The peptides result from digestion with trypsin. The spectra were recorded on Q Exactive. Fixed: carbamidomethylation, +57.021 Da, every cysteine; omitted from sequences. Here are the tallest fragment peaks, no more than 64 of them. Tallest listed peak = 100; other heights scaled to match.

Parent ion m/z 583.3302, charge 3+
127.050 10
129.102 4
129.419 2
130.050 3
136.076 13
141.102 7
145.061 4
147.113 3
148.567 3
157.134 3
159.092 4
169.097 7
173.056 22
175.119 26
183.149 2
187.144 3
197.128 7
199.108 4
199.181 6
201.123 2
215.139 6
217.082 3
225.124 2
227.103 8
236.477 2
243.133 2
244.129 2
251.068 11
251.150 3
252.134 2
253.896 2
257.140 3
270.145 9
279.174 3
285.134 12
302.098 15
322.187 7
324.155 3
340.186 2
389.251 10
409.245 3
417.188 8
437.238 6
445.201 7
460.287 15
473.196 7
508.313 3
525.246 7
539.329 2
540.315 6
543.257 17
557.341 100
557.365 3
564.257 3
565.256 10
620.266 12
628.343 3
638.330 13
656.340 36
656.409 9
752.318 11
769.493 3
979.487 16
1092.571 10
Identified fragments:
immonium Y: 136.076
int. PA-CO: 141.102
int. PA: 169.097
y1: 175.119
int. TL-CO: 187.144
int. VP: 197.128
int. PE-CO: 199.108
int. TL: 215.139
int. EI-H2O: 225.124
int. PE: 227.103
int. EI: 243.133
int. LH: 251.150
int. PAT-H2O: 252.134
int. PAT: 270.145
y5^2: 279.174
int. PPE: 324.155
int. PEI: 340.186
y3: 389.251
int. LPPE: 437.238
y4: 460.287
b4-H2O: 525.246
y5-H2O: 539.329
y5-NH3: 540.315
b4: 543.257
y5: 557.341
a5: 628.343
b5-H2O: 638.330
b5: 656.340
y6: 656.409
y7: 769.493
b8: 979.487
b9: 1092.571
Best candidate: EYLHLPPEIVPATLR (confidence 98%)
Error: +1.1 ppm; Share of listed intensity explained: 66%; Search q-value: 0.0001; Measured neutral mass: 1746.969 Da; Stretches of unproven order: E1-H4, P6-E8, T13-L14